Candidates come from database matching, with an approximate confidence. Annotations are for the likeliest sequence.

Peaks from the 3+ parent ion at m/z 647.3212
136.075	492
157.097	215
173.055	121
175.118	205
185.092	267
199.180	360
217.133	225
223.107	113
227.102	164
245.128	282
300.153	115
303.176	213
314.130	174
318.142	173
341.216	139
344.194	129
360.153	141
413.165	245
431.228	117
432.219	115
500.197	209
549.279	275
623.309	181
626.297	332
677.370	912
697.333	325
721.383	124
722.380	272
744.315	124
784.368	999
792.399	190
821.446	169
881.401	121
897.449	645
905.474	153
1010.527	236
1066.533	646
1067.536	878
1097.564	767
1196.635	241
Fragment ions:
175.12 → y1
303.18 → y2
432.22 → y3
626.30 → y5
697.33 → y6
784.37 → y7
897.45 → y8
1010.53 → y9
1097.56 → y10
549.28 → y10^2+
1196.64 → y11
185.09 → b2
314.13 → b3
500.20 → b5
744.32 → b7
157.10 → a2
217.13 → internal PF-CO
227.10 → internal PE
245.13 → internal PF
344.19 → internal PFV
360.15 → internal DPF
413.17 → internal PEAD
431.23 → internal PFVS
Top candidate: SPEADPFVSLLSAGHEQR, 99%
PTMs: none | Formula: C84H130N24O29 | Precursor error: -0.9 ppm | Cleavages seen: 13 of 17 | Source protein: Beta-chimaerin (MEDL_15846, A0A8S3R277) | Taxon: Mytilus edulis | Observed mass: 1938.942 Da

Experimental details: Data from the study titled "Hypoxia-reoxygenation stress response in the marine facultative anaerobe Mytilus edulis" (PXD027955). Derived from Mytilus edulis. The study tests how isolated mitochondria of the blue mussel respond to acute hypoxia-reoxygenation stress (10 min anoxia then 15 min reoxygenation) compared with normoxic controls. Enriched mitochondrial phosphoproteins were analysed by label-free LC-MS/MS in five biological replicates per condition. Protein cleavage by trypsin. Which instrument? Q Exactive.